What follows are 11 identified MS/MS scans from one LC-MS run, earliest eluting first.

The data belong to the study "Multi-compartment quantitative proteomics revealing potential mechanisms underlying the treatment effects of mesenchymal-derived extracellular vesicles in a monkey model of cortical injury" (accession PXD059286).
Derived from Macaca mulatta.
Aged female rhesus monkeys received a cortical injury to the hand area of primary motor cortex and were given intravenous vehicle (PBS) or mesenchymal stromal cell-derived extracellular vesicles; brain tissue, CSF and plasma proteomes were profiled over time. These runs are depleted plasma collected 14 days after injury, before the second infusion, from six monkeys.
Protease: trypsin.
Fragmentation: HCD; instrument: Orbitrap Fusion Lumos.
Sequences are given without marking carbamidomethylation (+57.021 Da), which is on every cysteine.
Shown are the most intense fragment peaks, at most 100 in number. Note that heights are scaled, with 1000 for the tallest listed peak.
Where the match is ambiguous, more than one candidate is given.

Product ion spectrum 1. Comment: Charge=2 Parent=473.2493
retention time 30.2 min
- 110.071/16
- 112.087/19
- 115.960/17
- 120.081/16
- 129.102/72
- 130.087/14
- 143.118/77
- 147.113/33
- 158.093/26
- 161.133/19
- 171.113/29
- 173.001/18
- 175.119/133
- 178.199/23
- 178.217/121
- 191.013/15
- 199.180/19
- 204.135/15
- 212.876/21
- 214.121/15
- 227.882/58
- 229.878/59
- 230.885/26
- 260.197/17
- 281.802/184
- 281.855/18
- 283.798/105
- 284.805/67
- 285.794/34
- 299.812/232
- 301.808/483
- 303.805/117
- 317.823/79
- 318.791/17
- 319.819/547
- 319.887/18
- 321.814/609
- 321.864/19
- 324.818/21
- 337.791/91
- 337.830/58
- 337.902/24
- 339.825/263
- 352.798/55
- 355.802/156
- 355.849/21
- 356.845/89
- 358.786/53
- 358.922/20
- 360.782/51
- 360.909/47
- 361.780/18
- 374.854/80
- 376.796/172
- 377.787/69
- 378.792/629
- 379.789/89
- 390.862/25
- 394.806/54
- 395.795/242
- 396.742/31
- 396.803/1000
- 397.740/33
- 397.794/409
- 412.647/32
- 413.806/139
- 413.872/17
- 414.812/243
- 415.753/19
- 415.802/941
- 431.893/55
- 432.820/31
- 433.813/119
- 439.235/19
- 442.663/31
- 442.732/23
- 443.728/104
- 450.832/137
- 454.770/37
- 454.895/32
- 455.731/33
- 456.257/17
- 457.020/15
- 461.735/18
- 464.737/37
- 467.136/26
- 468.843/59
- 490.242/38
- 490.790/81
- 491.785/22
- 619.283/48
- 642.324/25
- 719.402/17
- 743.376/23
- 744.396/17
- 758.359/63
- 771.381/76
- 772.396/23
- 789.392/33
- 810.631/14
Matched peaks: 175.119 = y1, 490.242 = y3, 619.283 = y4, 171.113 = b2, 456.257 = b4, 771.381 = b6, 158.093 = y1-NH3, 758.359 = y5-NH3, 439.235 = b4-NH3, 143.118 = a2, 464.737 = precursor-NH3++, 112.087 = R-NH3 immonium
Candidates:
#1 GLREWER | good, 90%
Modified residues: none
Molecular formula: C41H64N14O12
Precursor error: +1.3 ppm
Matched intensity: 6%
Stretches of unproven order: G1-L2, W5-E6

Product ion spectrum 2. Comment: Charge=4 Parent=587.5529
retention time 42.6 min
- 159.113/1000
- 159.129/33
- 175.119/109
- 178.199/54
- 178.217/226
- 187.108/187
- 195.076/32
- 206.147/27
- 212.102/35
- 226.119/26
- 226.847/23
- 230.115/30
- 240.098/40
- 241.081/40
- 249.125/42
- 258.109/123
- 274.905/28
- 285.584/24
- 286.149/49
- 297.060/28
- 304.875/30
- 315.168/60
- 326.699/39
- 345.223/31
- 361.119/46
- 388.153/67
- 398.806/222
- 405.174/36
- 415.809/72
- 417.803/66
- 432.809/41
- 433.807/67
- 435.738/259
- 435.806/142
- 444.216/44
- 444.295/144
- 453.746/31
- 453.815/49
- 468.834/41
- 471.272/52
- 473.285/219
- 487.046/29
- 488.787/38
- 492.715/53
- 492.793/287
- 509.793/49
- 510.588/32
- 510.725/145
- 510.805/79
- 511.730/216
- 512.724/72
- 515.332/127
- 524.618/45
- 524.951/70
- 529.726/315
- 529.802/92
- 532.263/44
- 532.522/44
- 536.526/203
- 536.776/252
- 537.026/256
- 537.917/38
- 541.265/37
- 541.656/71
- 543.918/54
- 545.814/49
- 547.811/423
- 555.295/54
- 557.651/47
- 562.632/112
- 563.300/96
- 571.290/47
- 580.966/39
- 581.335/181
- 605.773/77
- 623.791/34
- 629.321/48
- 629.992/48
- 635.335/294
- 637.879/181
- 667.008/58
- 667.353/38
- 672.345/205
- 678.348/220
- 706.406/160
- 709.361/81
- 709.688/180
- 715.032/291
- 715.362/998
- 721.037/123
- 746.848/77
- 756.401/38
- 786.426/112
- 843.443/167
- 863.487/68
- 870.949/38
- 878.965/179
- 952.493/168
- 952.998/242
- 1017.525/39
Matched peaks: 175.119 = y1, 345.223 = y3, 444.295 = y4, 515.332 = y5, 326.699 = y6++, 863.487 = y8, 545.814 = y10++, 581.335 = y11++, 637.879 = y12++, 706.406 = y13++, 471.272 = y13+++, 786.426 = y14++, 524.618 = y14+++, 843.443 = y15++, 562.632 = y15+++, 878.965 = y16++, 952.493 = y17++, 635.335 = y17+++, 678.348 = y18+++, 721.037 = y19+++, 187.108 = b2, 315.168 = b3, 159.113 = a2, 524.951 = y14+++ isotope, 952.998 = y17++ isotope
Candidates:
#1 SVQEFANCHLARAPNHAVVAR | firm, 99%
Modified residues: only the fixed ones
Molecular formula: C100H159N35O29S
Precursor error: +2.6 ppm
Matched intensity: 35%
Stretches of unproven order: S1-V2, R12-A13, P14-N15, V19-A20

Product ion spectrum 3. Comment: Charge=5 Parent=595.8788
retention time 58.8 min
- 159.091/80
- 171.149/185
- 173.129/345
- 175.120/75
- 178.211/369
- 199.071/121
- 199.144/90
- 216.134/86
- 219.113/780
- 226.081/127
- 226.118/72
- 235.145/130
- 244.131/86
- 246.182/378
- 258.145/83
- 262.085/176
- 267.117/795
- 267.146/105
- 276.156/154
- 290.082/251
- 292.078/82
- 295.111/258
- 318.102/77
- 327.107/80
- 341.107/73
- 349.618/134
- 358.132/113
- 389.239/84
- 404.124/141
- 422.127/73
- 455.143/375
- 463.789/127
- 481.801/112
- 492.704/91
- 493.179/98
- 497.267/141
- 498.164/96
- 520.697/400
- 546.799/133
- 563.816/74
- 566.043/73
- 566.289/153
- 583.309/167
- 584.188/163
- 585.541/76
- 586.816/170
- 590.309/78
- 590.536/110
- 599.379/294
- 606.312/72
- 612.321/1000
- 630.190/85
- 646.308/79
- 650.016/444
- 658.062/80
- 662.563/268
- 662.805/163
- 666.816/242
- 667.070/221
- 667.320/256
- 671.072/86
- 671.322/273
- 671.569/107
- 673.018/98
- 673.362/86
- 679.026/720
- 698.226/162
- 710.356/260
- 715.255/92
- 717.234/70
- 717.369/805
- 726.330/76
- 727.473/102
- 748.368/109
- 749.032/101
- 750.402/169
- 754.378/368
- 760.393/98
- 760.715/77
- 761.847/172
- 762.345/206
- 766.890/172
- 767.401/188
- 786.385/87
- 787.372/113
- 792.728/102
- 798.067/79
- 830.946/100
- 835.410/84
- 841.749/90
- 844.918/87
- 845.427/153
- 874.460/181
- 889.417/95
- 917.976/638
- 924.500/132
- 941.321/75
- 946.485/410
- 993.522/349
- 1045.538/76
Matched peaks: 276.156 = y2, 389.239 = y3, 599.379 = y5, 727.473 = y6, 646.308 = y10++, 710.356 = y11++, 766.890 = y12++, 830.946 = y13++, 874.460 = y14++, 583.309 = y14+++, 917.976 = y15++, 612.321 = y15+++, 650.016 = y16+++, 679.026 = y17+++, 717.369 = y18+++, 798.067 = y20+++, 295.111 = b2, 455.143 = b3, 584.188 = b4, 698.226 = b5, 941.321 = b7, 258.145 = y2-H2O, 267.117 = a2, 404.124 = int(CEN)
Candidates:
#1 YMCENQDSISSKLKECCDKPLLEK | firm, 99%
Modified residues: only the fixed ones
Molecular formula: C123H203N33O44S4
Precursor error: +1.1 ppm
Matched intensity: 39%
Stretches of unproven order: Y1-M2, E15-D18, P20-L21, E23-K24

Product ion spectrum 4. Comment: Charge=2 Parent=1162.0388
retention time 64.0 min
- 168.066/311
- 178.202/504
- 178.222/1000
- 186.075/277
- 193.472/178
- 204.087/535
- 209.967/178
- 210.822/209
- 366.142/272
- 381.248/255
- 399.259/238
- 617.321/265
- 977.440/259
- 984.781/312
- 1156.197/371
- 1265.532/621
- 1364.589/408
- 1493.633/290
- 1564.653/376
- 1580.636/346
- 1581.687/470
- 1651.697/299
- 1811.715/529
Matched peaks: 617.321 = y5, 977.440 = y8, 1265.532 = y10, 1364.589 = y11, 1493.633 = y12, 1564.653 = y13, 1651.697 = y14, 1811.715 = y15, 399.259 = b4, 381.248 = b4-H2O
Candidates:
#1 LLATLCSAEVCQCAEGKCPR | good, 90%
Modified residues: only the fixed ones
Molecular formula: C93H159N29O32S4
Precursor error: +1.8 ppm
Matched intensity: 42%
Stretches of unproven order: L1-T4, C11-Q12, C13-E15, G16-R20

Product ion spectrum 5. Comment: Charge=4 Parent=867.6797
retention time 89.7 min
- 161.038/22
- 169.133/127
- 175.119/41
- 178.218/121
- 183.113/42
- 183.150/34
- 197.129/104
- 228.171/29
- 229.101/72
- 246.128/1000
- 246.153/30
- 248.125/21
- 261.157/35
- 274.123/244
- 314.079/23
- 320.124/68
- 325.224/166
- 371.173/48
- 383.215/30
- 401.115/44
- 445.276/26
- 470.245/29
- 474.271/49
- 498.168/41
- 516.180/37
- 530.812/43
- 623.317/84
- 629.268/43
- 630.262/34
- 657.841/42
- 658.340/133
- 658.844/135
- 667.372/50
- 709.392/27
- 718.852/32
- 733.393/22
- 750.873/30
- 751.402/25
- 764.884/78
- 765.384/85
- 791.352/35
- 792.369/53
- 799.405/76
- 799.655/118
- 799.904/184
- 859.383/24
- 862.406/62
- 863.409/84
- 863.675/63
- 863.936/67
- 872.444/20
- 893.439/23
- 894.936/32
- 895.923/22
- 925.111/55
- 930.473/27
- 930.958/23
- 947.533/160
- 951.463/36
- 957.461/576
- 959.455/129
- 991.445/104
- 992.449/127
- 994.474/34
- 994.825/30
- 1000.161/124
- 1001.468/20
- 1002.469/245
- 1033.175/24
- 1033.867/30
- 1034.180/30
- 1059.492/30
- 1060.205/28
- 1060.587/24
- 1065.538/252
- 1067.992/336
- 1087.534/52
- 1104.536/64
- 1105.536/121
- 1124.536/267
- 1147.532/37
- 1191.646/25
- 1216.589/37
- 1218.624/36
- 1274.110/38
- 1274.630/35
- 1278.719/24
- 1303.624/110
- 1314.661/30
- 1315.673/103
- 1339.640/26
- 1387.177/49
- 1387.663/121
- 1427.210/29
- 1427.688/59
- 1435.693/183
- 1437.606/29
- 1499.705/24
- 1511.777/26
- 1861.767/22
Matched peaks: 175.119 = y1, 658.844 = y10++, 764.884 = y12++, 894.936 = y14++, 1002.469 = y17++, 1067.992 = y18++, 1124.536 = y19++, 1274.110 = y22++, 1387.177 = y24++, 925.111 = y24+++, 1435.693 = y25++, 957.461 = y25+++, 1000.161 = y26+++, 1033.175 = y27+++, 1065.538 = y28+++, 799.405 = y28++++, 274.123 = b2, 371.173 = b3, 470.245 = b4, 667.372 = b12++, 1059.492 = y18-NH3++, 246.128 = a2, 169.133 = int(PV-CO), 197.129 = int(PV), 228.171 = int(VK), 325.224 = int(PVK), 623.317 = int(PPENGK), 765.384 = y12++ isotope, 799.655 = y28++++ isotope, 799.904 = y28++++ 2nd isotope
Candidates:
#1 CLPVKPPENGKIMSGAMEPDREYYFGQVVR | good, 90%
Modified residues: only the fixed ones
Molecular formula: C153H239N41O45S3
Precursor error: +1.8 ppm
Matched intensity: 59%
Stretches of unproven order: C1-L2, P7-E8, N9-K11, S14-A16, M17-E18, P19-D20, R21-V29

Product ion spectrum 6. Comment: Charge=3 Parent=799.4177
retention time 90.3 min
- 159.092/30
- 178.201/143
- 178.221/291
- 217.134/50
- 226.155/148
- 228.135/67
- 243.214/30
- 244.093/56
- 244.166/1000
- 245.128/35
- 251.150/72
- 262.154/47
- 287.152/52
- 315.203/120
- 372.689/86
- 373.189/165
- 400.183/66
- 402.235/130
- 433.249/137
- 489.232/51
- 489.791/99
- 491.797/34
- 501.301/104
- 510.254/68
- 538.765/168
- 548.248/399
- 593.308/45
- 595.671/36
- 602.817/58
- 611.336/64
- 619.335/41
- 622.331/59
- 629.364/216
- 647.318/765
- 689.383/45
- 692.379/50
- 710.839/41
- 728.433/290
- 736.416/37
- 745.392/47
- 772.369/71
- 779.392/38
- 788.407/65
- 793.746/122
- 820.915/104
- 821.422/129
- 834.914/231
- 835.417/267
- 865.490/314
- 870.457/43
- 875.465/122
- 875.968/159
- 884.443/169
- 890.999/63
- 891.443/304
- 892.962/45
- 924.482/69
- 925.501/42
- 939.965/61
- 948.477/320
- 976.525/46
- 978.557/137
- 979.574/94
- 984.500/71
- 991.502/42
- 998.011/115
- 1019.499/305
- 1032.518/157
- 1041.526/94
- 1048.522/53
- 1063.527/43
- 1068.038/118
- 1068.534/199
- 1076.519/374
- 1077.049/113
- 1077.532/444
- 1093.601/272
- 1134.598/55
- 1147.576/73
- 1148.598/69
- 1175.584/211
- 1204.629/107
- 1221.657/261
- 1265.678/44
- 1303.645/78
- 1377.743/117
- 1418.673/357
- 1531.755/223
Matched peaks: 244.166 = y2, 315.203 = y3, 402.235 = y4, 501.301 = y5, 629.364 = y6, 728.433 = y7, 865.490 = y8, 433.249 = y8++, 489.791 = y9++, 1093.601 = y10, 1221.657 = y11, 611.336 = y11++, 1377.743 = y13, 689.383 = y13++, 875.465 = y16++, 548.248 = b4, 647.318 = b5, 372.689 = b6++, 891.443 = b7, 1019.499 = b8, 510.254 = b8++, 1076.519 = b9, 538.765 = b9++, 1175.584 = b10, 1303.645 = b11, 1418.673 = b12, 1531.755 = b13, 834.914 = b14++, 884.443 = b15++, 948.477 = b16++, 998.011 = b17++, 1041.526 = b18++, 1077.049 = b19++, 226.155 = y2-H2O, 1204.629 = y11-NH3, 602.817 = y11-NH3++, 287.152 = b2-NH3, 939.965 = b16-NH3++, 1032.518 = b18-H2O++, 1068.038 = b19-H2O++, 1068.534 = b19-NH3++, 991.502 = a8, 1048.522 = a9, 793.746 = precursor-NH3+++, 217.134 = int(PF-CO), 228.135 = int(VQ), 244.093 = int(QD), 245.128 = int(PF), 251.150 = int(LH), 373.189 = int(PFQ), 400.183 = int(GVQD), 835.417 = b14++ isotope, 875.968 = y16++ isotope
Candidates:
#1 FREDVPFQGVQDLHVQVSAPK | firm, 99%
Modified residues: none
Molecular formula: C108H166N30O32
Precursor error: +1.2 ppm
Matched intensity: 78%
Stretches of unproven order: F1-D4, P20-K21

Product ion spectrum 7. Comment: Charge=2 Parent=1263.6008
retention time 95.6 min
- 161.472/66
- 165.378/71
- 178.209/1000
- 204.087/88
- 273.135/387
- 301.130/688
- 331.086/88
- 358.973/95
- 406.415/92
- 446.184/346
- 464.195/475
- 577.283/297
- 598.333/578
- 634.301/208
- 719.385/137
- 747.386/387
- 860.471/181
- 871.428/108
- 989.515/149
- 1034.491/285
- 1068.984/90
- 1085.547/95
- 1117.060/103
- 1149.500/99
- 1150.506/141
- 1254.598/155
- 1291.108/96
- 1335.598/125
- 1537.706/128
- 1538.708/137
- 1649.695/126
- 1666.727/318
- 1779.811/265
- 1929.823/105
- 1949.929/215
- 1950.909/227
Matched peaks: 598.333 = y5, 871.428 = y8, 1034.491 = y9, 1335.598 = y11, 1537.706 = y13, 1666.727 = y14, 1779.811 = y15, 1949.929 = y17, 301.130 = b2, 464.195 = b3, 577.283 = b4, 634.301 = b5, 747.386 = b6, 860.471 = b7, 989.515 = b8, 1649.695 = y14-NH3, 446.184 = b3-H2O, 273.135 = a2, 719.385 = a6, 1254.598 = precursor-H2O++, 1538.708 = y13 isotope
Candidates:
#1 HYYIGIIETTWDYASDHGEKK | firm, 99%
Modified residues: none
Molecular formula: C116H164N28O36
Precursor error: +0.3 ppm
Matched intensity: 70%
Stretches of unproven order: H1-Y2, W11-D12, A14-D16, H17-K21

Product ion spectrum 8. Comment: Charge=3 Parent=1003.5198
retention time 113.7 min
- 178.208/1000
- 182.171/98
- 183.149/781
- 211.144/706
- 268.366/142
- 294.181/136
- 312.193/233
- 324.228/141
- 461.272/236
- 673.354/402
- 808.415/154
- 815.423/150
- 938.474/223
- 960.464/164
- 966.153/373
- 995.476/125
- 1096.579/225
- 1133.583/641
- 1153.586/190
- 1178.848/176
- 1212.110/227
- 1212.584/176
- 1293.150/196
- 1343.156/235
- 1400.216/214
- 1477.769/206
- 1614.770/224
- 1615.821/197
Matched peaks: 461.272 = y4, 673.354 = y6, 1133.583 = y10, 1477.769 = y13, 1096.579 = y19++, 1153.586 = y20++, 1343.156 = y23++, 211.144 = b2, 324.228 = b3, 938.474 = b16++, 1615.821 = b14-NH3, 808.415 = b14-NH3++, 183.149 = a2, 294.181 = int(PIT-H2O), 312.193 = int(PIT)
Candidates:
#1 IPITYDNGFLFIHTDKPVYTPDQSVK | good, 90%
Modified residues: none
Molecular formula: C141H210N32O41
Precursor error: +1.5 ppm
Matched intensity: 59%
Stretches of unproven order: I1-P2, T4-D6, G8-H13, T14-K16, P17-T20, P21-D22, Q23-K26

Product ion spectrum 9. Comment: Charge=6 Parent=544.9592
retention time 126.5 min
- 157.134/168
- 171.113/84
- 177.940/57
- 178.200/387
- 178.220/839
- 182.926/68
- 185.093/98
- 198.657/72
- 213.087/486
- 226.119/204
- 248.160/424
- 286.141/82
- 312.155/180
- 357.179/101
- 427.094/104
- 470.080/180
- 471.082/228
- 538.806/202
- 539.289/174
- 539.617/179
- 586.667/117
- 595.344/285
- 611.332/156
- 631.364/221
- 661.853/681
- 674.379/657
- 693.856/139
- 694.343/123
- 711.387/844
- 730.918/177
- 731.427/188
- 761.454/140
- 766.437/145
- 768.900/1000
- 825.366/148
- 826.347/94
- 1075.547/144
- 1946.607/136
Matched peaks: 761.454 = y6, 538.806 = y9++, 595.344 = y10++, 674.379 = y12++, 730.918 = y13++, 766.437 = y14++, 171.113 = b2, 286.141 = b3, 357.179 = b4
Candidates:
#1 VADALTLAVGHVDDMPQALSALSDLHAHKLR | good, 90%
Modified residues: none
Molecular formula: C142H234N42O44S
Precursor error: +0.9 ppm
Matched intensity: 19%
Stretches of unproven order: V1-A2, L5-Q17, S20-A21, S23-L25, H26-R31

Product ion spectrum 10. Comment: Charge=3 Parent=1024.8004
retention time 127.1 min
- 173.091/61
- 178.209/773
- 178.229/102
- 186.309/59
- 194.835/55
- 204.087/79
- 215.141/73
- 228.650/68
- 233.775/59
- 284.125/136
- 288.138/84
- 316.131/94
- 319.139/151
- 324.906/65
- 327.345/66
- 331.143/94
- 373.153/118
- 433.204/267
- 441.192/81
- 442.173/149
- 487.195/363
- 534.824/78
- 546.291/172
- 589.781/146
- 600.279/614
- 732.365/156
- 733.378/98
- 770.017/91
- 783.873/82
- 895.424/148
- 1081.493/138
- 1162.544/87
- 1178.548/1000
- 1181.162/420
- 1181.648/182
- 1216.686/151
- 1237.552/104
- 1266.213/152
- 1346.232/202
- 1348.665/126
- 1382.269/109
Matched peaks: 433.204 = y4, 546.291 = y5, 732.365 = y6, 895.424 = y7, 1081.493 = y9, 1178.548 = y10, 589.781 = y10++, 1348.665 = y12, 316.131 = b3, 373.153 = b4, 487.195 = b5, 600.279 = b6, 288.138 = a3, 173.091 = int(AT), 284.125 = int(PGE), 319.139 = int(FGN), 331.143 = int(CGL)
Candidates:
#1 [Gln->pyro-Glu]-QGFGNIATNTDGKNYCGLPGEYWLGNDK | good, 90%
Modified residues: cyclisation to pyroglutamate on the N-terminus
Molecular formula: C135H194N36O45S
Precursor error: +2.4 ppm
Matched intensity: 53%
Stretches of unproven order: Q1-F3, A7-C16, G17-L18, G20-E21, G25-K28

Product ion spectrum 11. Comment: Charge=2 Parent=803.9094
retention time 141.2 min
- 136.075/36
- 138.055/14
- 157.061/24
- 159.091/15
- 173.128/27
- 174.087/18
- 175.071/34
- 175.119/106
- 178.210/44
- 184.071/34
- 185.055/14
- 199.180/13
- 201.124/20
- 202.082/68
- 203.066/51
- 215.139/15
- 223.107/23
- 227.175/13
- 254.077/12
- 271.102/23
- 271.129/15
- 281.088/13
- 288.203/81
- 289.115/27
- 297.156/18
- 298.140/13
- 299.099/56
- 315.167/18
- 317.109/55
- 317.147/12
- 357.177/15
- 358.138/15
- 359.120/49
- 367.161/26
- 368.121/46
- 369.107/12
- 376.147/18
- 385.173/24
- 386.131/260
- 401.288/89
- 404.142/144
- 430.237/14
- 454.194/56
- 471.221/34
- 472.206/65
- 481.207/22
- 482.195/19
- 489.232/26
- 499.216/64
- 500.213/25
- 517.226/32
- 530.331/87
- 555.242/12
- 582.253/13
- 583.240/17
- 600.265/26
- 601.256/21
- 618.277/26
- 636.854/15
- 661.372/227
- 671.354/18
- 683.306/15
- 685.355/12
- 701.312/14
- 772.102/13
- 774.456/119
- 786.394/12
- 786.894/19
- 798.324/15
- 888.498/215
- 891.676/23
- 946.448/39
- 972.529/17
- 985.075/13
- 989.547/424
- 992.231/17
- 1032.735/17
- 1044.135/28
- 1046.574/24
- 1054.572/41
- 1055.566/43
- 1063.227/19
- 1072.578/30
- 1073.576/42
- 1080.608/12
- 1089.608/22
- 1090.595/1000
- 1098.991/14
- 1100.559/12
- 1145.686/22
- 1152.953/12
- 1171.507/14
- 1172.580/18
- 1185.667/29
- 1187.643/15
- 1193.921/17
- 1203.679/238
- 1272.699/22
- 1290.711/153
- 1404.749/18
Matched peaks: 175.119 = y1, 288.203 = y2, 401.288 = y3, 530.331 = y4, 661.372 = y5, 774.456 = y6, 888.498 = y7, 989.547 = y8, 1090.595 = y9, 1203.679 = y10, 1290.711 = y11, 1404.749 = y12, 203.066 = b2, 317.109 = b3, 404.142 = b4, 517.226 = b5, 618.277 = b6, 946.448 = b9, 972.529 = y8-NH3, 1072.578 = y9-H2O, 1073.576 = y9-NH3, 1185.667 = y10-H2O, 1272.699 = y11-H2O, 636.854 = y11-H2O++, 185.055 = b2-H2O, 299.099 = b3-H2O, 386.131 = b4-H2O, 499.216 = b5-H2O, 600.265 = b6-H2O, 701.312 = b7-H2O, 175.071 = a2, 289.115 = a3, 376.147 = a4, 489.232 = a5, 173.128 = int(SL-CO), 174.087 = int(SN-CO), 184.071 = int(SN-H2O), 199.180 = int(IL-CO), 201.124 = int(SL), 202.082 = int(SN), 215.139 = int(LT), 227.175 = int(IL), 297.156 = int(NSL-H2O), 315.167 = int(NSL), 317.147 = int(TTN)
Candidates:
#1 DSNSLTTNIMEILR | firm, 99%
Modified residues: none
Molecular formula: C66H115N19O25S
Precursor error: +0.6 ppm
Matched intensity: 77%
Stretches of unproven order: D1-S2